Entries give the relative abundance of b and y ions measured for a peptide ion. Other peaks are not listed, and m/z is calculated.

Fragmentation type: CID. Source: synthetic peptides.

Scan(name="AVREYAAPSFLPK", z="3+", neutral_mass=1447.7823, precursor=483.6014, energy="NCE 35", peaks=[(171.113, 1, "b2"), (244.166, 2, "y2"), (296.179, 2, "y5(2+)"), (310.164, 2, "b5(2+)"), (327.214, 4, "b3"), (344.705, 100, "y6(2+)"), (345.682, 19, "b6(2+)"), (357.250, 1, "y3"), (380.224, 17, "y7(2+)"), (381.201, 44, "b7(2+)"), (415.742, 1, "y8(2+)"), (429.727, 3, "b8(2+)"), (456.257, 7, "b4"), (473.243, 3, "b9(2+)"), (504.318, 2, "y4"), (546.777, 1, "b10(2+)"), (591.350, 5, "y5"), (603.319, 5, "b11(2+)"), (619.320, 3, "b5"), (639.846, 13, "y11(2+)"), (651.846, 1, "b12(2+)"), (688.403, 63, "y6"), (689.380, 31, "y12(2+)"), (690.357, 20, "b6"), (759.440, 5, "y7"), (761.394, 38, "b7")])

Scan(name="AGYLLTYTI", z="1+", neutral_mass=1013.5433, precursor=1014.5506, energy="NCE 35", peaks=[(405.213, 14, "b4"), (497.261, 3, "y4"), (518.297, 19, "b5"), (610.345, 11, "y5"), (619.345, 36, "b6"), (723.429, 11, "y6"), (782.408, 100, "b7"), (883.456, 86, "b8"), (886.492, 14, "y7"), (943.513, 6, "y8")])

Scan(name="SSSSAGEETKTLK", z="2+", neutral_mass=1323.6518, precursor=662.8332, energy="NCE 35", peaks=[(260.197, 10, "y2"), (262.103, 9, "b3"), (349.135, 8, "b4"), (360.219, 4, "y6(2+)"), (361.245, 13, "y3"), (420.173, 11, "b5"), (424.740, 8, "y7(2+)"), (453.251, 10, "y8(2+)"), (477.194, 5, "b6"), (482.715, 3, "b10(2+)"), (488.769, 16, "y9(2+)"), (489.340, 16, "y4"), (532.285, 37, "y10(2+)"), (533.238, 13, "b11(2+)"), (575.801, 86, "y11(2+)"), (590.387, 28, "y5"), (606.237, 10, "b7"), (619.317, 44, "y12(2+)"), (719.430, 25, "y6"), (735.279, 5, "b8"), (836.327, 8, "b9"), (848.472, 22, "y7"), (905.494, 100, "y8"), (964.422, 16, "b10"), (976.531, 34, "y9"), (1063.563, 23, "y10"), (1065.469, 18, "b11"), (1150.595, 18, "y11"), (1178.554, 24, "b12")])

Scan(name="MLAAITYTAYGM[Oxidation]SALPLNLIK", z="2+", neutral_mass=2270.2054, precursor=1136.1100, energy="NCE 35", peaks=[(373.281, 1, "y3"), (487.324, 6, "y4"), (500.290, 1, "b5"), (601.338, 1, "b6"), (697.461, 100, "y6"), (764.401, 2, "b7"), (810.545, 20, "y7"), (865.449, 2, "b8"), (881.582, 6, "y8"), (936.486, 4, "b9"), (968.614, 13, "y9"), (1099.549, 7, "b10"), (1115.649, 5, "y10"), (1156.571, 1, "b11"), (1172.671, 24, "y11"), (1303.606, 5, "b12"), (1335.734, 18, "y12"), (1390.638, 4, "b13"), (1406.771, 8, "y13"), (1461.675, 10, "b14"), (1507.819, 9, "y14"), (1574.759, 49, "b15"), (1670.882, 4, "y15"), (1671.812, 3, "b16"), (1771.930, 4, "y16"), (1784.896, 5, "b17"), (1898.939, 2, "b18")])

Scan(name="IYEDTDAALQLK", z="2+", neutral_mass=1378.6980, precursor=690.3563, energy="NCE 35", peaks=[(260.197, 9, "y2"), (277.155, 27, "b2"), (388.255, 17, "y3"), (406.197, 8, "b3"), (501.340, 29, "y4"), (521.224, 9, "b4"), (552.283, 5, "y10(2+)"), (572.377, 21, "y5"), (622.272, 10, "b5"), (633.814, 20, "y11(2+)"), (643.414, 19, "y6"), (737.299, 11, "b6"), (758.441, 25, "y7"), (808.336, 10, "b7"), (859.488, 19, "y8"), (879.373, 18, "b8"), (974.515, 44, "y9"), (992.457, 17, "b9"), (1103.558, 100, "y10"), (1120.516, 13, "b10"), (1233.600, 8, "b11"), (1266.621, 6, "y11")])

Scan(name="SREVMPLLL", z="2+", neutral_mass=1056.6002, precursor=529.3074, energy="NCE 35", peaks=[(245.186, 4, "y2"), (407.218, 2, "b7(2+)"), (455.323, 17, "y4"), (463.760, 100, "b8(2+)"), (472.251, 3, "b4"), (586.363, 1, "y5"), (603.292, 15, "b5"), (813.429, 10, "b7"), (814.474, 4, "y7"), (926.513, 4, "b8")])

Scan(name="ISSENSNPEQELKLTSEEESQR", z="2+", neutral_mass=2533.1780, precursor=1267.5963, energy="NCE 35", peaks=[(390.210, 6, "y3"), (519.252, 10, "y4"), (618.273, 1, "b6"), (648.295, 17, "y5"), (732.316, 5, "b7"), (777.337, 7, "y6"), (864.369, 46, "y7"), (901.942, 15, "y15(2+)"), (958.411, 13, "b9"), (965.417, 99, "y8"), (1002.479, 11, "y17(2+)"), (1008.474, 2, "b18(2+)"), (1059.501, 27, "y18(2+)"), (1072.995, 1, "b19(2+)"), (1078.501, 100, "y9"), (1086.470, 5, "b10"), (1116.511, 1, "b20(2+)"), (1124.022, 3, "y19(2+)"), (1167.538, 22, "y20(2+)"), (1180.540, 4, "b21(2+)"), (1206.596, 51, "y10"), (1211.054, 14, "y21(2+)"), (1215.512, 11, "b11"), (1319.680, 40, "y11"), (1328.596, 12, "b12"), (1448.723, 24, "y12"), (1456.691, 8, "b13"), (1569.776, 29, "b14"), (1576.781, 25, "y13"), (1670.823, 15, "b15"), (1705.824, 5, "y14"), (1757.855, 1, "b16"), (1802.877, 76, "y15"), (1886.898, 5, "b17"), (1916.920, 5, "y16")])

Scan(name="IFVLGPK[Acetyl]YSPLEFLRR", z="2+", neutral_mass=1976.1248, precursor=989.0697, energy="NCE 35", peaks=[(331.220, 2, "y2"), (360.228, 25, "b3"), (444.304, 5, "y3"), (473.312, 3, "b4"), (480.781, 6, "b8(2+)"), (509.296, 12, "y8(2+)"), (524.297, 3, "b9(2+)"), (530.334, 22, "b5"), (590.827, 4, "y9(2+)"), (591.373, 43, "y4"), (627.386, 3, "b6"), (629.366, 5, "b11(2+)"), (675.880, 8, "y10(2+)"), (720.415, 7, "y5"), (724.406, 84, "y11(2+)"), (752.917, 100, "y12(2+)"), (767.421, 7, "b13(2+)"), (797.492, 13, "b7"), (809.459, 56, "y13(2+)"), (823.963, 8, "b14(2+)"), (833.499, 12, "y6"), (858.993, 46, "y14(2+)"), (930.552, 30, "y7"), (932.528, 28, "y15(2+)"), (960.555, 16, "b8"), (1017.584, 20, "y8"), (1047.587, 16, "b9"), (1180.647, 18, "y9"), (1257.724, 4, "b11"), (1350.753, 5, "y10"), (1386.767, 17, "b12"), (1447.806, 12, "y11"), (1504.827, 15, "y12"), (1617.911, 11, "y13"), (1646.919, 2, "b14"), (1803.020, 30, "b15")])

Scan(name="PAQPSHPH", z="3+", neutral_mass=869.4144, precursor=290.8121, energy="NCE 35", peaks=[(156.077, 37, "y1"), (169.097, 37, "b2"), (195.598, 23, "y3(2+)"), (239.114, 3, "y4(2+)"), (253.130, 100, "y2"), (297.156, 70, "b3"), (309.653, 43, "b6(2+)"), (351.670, 3, "y6(2+)"), (358.180, 3, "b7(2+)"), (387.188, 30, "y7(2+)"), (390.188, 43, "y3"), (394.208, 13, "b4"), (477.220, 10, "y4"), (481.241, 13, "b5"), (574.273, 23, "y5")])

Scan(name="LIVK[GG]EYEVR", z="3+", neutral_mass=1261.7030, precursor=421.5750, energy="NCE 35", peaks=[(175.119, 10, "y1"), (227.175, 20, "b2"), (274.187, 5, "y2"), (283.650, 5, "y4(2+)"), (284.694, 3, "b4(2+)"), (326.244, 4, "b3"), (348.172, 1, "y5(2+)"), (349.216, 3, "b5(2+)"), (403.230, 29, "y3"), (430.747, 2, "b6(2+)"), (469.241, 15, "y6(2+)"), (495.269, 2, "b7(2+)"), (518.775, 100, "y7(2+)"), (566.293, 12, "y4"), (568.382, 2, "b4"), (575.317, 22, "y8(2+)"), (695.336, 4, "y5"), (697.424, 2, "b5")])

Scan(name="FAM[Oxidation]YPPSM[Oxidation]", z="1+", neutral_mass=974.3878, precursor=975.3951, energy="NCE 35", peaks=[(350.138, 3, "y3"), (447.191, 100, "y4"), (529.212, 2, "b4"), (610.254, 19, "y5"), (626.264, 9, "b5"), (757.290, 5, "y6"), (810.349, 16, "b7")])

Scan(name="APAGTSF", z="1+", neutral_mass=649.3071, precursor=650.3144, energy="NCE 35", peaks=[(240.134, 31, "b3"), (253.118, 23, "y2"), (297.156, 23, "b4"), (354.166, 21, "y3"), (398.203, 100, "b5"), (411.187, 11, "y4"), (482.225, 13, "y5"), (485.235, 79, "b6"), (579.277, 87, "y6")])

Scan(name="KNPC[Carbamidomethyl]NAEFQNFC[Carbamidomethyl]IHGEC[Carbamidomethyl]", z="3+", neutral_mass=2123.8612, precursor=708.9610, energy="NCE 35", peaks=[(243.145, 3, "b2"), (340.198, 1, "b3"), (343.158, 2, "b6(2+)"), (365.113, 2, "y3"), (388.147, 3, "y6(2+)"), (407.679, 2, "b7(2+)"), (461.681, 8, "y7(2+)"), (481.213, 6, "b8(2+)"), (500.229, 3, "b4"), (502.171, 17, "y4"), (518.702, 5, "y8(2+)"), (545.243, 13, "b9(2+)"), (582.732, 10, "y9(2+)"), (602.264, 19, "b10(2+)"), (614.271, 5, "b5"), (615.255, 14, "y5"), (656.266, 21, "y10(2+)"), (675.798, 35, "b11(2+)"), (685.309, 8, "b6"), (720.787, 2, "y11(2+)"), (755.814, 7, "b12(2+)"), (756.306, 9, "y12(2+)"), (775.286, 33, "y6"), (812.356, 15, "b13(2+)"), (813.327, 9, "y13(2+)"), (814.351, 22, "b7"), (880.885, 10, "b14(2+)"), (893.343, 1, "y14(2+)"), (909.396, 5, "b15(2+)"), (922.355, 25, "y7"), (941.869, 20, "y15(2+)"), (961.420, 12, "b8"), (973.917, 100, "b16(2+)"), (998.890, 6, "y16(2+)"), (1036.397, 21, "y8"), (1089.478, 6, "b9"), (1164.456, 4, "y9"), (1203.521, 2, "b10"), (1311.525, 2, "y10")])

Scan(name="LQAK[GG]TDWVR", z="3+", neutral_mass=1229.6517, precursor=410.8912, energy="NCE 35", peaks=[(175.119, 6, "y1"), (230.637, 6, "y3(2+)"), (242.150, 39, "b2"), (274.187, 24, "y2"), (278.166, 14, "b4(2+)"), (288.150, 8, "y4(2+)"), (313.187, 13, "b3"), (328.690, 16, "b5(2+)"), (338.674, 8, "y5(2+)"), (386.203, 75, "b6(2+)"), (460.267, 76, "y3"), (479.243, 10, "b7(2+)"), (495.262, 100, "y7(2+)"), (528.777, 4, "b8(2+)"), (555.325, 8, "b4"), (559.291, 24, "y8(2+)"), (575.294, 25, "y4"), (656.373, 3, "b5"), (676.341, 16, "y5"), (771.400, 2, "b6")])